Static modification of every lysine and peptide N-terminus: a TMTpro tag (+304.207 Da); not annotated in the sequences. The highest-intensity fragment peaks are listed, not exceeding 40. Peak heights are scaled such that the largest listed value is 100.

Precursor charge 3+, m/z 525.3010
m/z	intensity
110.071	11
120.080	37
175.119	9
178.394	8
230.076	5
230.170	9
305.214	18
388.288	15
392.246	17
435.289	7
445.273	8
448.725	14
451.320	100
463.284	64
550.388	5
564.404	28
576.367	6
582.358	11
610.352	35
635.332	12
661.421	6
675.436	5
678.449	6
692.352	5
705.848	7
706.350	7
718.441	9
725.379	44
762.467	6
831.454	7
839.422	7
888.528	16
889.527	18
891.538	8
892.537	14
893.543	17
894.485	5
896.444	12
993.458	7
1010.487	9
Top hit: SAFDNGNLK
Conf.: 0.99
Alternative assignments: none close
Modifications: only the fixed ones
Chemical formula: C57[13C]14H114N14[15N]4O21
Precursor error: +3.5 ppm
Matched intensity: 68%
Backbone bonds with an ion: 8 of 8
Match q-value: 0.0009
Organism: Saccharomyces cerevisiae
Observed mass: 1572.881 Da
Stretches of unproven order: none
Peak identities:
110.071	11	unassigned
120.080	37	Imm-F
175.119	9	unassigned
178.394	8	unassigned
230.076	5	int. DN
230.170	9	unassigned
305.214	18	cleaved tag
388.288	15	unassigned
392.246	17	b1
435.289	7	a2
445.273	8	b2-H2O
448.725	14	unassigned
451.320	100	y1
463.284	64	b2
550.388	5	unassigned
564.404	28	y2
576.367	6	unassigned
582.358	11	a3
610.352	35	b3
635.332	12	unassigned
661.421	6	y3-NH3
675.436	5	unassigned
678.449	6	y3
692.352	5	unassigned
705.848	7	unassigned
706.350	7	unassigned
718.441	9	y4-NH3
725.379	44	b4
762.467	6	unassigned
831.454	7	unassigned
839.422	7	b5
888.528	16	unassigned
889.527	18	unassigned
891.538	8	unassigned
892.537	14	unassigned
893.543	17	unassigned
894.485	5	unassigned
896.444	12	b6
993.458	7	b7-NH3
1010.487	9	b7

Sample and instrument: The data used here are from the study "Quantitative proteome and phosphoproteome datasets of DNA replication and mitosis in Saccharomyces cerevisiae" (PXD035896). Species sampled: Saccharomyces cerevisiae. The sample: strain: W303; material: cells; genotype: wild type; medium: YEPD (yeast extract, peptone, glucose); method: TMT isobaric labelling. Cleaved with trypsin. Fragmentation technique: HCD.